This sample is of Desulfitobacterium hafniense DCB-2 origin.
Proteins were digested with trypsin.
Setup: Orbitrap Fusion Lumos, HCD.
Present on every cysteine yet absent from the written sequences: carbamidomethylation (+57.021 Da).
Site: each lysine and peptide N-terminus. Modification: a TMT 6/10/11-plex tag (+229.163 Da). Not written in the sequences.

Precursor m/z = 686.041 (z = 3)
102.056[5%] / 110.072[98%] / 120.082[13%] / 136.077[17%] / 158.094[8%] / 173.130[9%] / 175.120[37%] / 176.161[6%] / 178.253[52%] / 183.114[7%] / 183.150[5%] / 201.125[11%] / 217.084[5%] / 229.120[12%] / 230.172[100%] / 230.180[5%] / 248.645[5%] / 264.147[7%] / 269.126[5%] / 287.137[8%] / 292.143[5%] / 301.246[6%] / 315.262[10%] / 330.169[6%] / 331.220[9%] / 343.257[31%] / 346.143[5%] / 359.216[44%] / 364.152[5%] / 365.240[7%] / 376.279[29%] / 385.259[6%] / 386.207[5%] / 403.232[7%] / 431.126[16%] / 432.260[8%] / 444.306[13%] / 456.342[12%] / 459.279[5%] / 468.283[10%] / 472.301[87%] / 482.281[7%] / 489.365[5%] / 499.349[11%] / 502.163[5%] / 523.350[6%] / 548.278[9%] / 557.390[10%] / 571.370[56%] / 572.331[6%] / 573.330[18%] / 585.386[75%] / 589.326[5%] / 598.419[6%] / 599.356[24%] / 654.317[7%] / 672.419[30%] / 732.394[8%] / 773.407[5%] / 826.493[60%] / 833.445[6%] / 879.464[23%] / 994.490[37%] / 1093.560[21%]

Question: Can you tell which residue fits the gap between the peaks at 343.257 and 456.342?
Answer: The residue mass of leucine or isoleucine (L/I) is 113.084, which matches the gap of 113.085.

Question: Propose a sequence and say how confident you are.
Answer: IIDTPGHVDFTVEVER (prob. 99%)

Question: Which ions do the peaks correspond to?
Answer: 175.120 = y1 +R | 403.232 = y3 +VE | 732.394 = y6 +TVE | 879.464 = y7 +F | 994.490 = y8 +D | 1093.560 = y9 +V | 343.257 = b1 +I | 456.342 = b2 +I | 571.370 = b3 +D | 672.419 = b4 +T | 826.493 = b6 +PG | 482.281 = b7^2+ +H | 589.326 = b9^2+ +VD | 158.094 = y1-NH3 | 287.137 = y2-NH3 | 386.207 = y3-NH3 | 315.262 = a1 | 173.130 = int(TV-CO) | 183.114 = int(TV-H2O) | 201.125 = int(TV) | 217.084 = int(DT) | 229.120 = int(ID) | 292.143 = int(PGH) | 330.169 = int(IDT) | 346.143 = int(DFT-H2O) | 364.152 = int(DFT) | 102.056 = imm. E | 110.072 = imm. H | 120.082 = imm. F | 230.172 = whole tag

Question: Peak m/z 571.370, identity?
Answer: m/z 571.370 corresponds to b3, i.e. the first 3 residues (IID), charge 1+.

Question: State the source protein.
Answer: Elongation factor G (fusA, B8G1W3), residues 79 to 94.

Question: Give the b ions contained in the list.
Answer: b1, b2, b3, b4, b6, b7 and b9.